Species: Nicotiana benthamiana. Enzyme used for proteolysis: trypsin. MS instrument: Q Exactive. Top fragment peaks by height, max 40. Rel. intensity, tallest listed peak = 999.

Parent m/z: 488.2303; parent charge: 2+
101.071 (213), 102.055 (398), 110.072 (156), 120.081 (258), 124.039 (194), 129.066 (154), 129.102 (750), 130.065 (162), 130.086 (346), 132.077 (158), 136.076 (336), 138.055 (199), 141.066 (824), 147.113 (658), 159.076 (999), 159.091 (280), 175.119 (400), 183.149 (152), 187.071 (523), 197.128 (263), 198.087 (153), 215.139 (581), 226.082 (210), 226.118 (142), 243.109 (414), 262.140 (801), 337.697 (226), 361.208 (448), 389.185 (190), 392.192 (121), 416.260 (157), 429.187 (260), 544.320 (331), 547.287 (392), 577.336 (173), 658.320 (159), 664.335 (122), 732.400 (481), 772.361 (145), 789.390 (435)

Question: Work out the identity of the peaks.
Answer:
- 147.113: y1
- 262.140: y2
- 361.208: y3
- 547.287: y4
- 789.390: y6
- 187.071: b2
- 129.102: y1-H2O
- 130.086: y1-NH3
- 658.320: y5-NH3
- 772.361: y6-NH3
- 159.076: a2
- 429.187: internal NQW
- 101.071: immonium Q
- 102.055: immonium E
- 159.091: immonium W

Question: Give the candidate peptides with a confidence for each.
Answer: GENQWVDK
Conf.: firm, 99%
Competing matches: n/a

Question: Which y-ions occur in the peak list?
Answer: y1, y2, y3, y4 and y6.

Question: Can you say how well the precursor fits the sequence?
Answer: Calc. m/z 488.2302, error +0.3 ppm.